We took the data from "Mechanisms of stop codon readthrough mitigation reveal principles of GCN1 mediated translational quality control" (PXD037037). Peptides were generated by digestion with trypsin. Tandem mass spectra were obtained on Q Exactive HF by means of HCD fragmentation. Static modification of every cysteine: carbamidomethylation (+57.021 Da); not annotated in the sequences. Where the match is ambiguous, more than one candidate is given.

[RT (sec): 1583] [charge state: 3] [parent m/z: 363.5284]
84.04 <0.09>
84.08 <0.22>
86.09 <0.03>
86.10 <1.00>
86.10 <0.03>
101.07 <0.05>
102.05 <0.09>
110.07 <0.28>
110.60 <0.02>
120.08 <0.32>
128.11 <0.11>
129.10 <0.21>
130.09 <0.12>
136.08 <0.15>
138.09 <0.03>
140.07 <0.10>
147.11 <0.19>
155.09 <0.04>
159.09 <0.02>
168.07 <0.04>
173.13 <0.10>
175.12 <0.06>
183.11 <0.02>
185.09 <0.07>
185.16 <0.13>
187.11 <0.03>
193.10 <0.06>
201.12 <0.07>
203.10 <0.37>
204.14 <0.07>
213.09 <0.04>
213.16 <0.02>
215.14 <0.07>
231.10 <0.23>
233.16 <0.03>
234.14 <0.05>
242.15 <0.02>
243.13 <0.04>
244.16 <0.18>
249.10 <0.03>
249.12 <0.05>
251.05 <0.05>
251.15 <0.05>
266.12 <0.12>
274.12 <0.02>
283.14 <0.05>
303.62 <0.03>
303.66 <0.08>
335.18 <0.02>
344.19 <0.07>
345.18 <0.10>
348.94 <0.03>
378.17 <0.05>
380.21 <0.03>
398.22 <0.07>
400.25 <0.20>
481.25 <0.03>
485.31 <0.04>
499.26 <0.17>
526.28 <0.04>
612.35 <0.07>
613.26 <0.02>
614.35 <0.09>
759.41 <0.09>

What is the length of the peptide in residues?
The peptide is 9 residues long.

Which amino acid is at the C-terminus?
K = lysine.

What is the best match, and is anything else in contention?
VTEFLHQSK, 0.99

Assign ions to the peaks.
147.11 -> y1, 234.14 -> y2, 499.26 -> y4, 612.35 -> y5, 759.41 -> y6, 380.21 -> y6^2, 201.12 -> b2, 129.10 -> y1-H2O, 130.09 -> y1-NH3, 344.19 -> y3-H2O, 345.18 -> y3-NH3, 481.25 -> y4-H2O, 183.11 -> b2-H2O, 173.13 -> a2, 203.10 -> internal-TE-CO, 213.09 -> internal-TE-H2O, 231.10 -> internal-TE, 251.15 -> internal-LH, 266.12 -> internal-HQ, 378.17 -> internal-TEF, 398.22 -> internal-FLH, 526.28 -> internal-FLHQ, 84.04 -> imm E-H2O, 84.08 -> imm K-NH3, 86.10 -> imm L/I, 101.07 -> imm Q, 102.05 -> imm E, 110.07 -> imm H, 120.08 -> imm F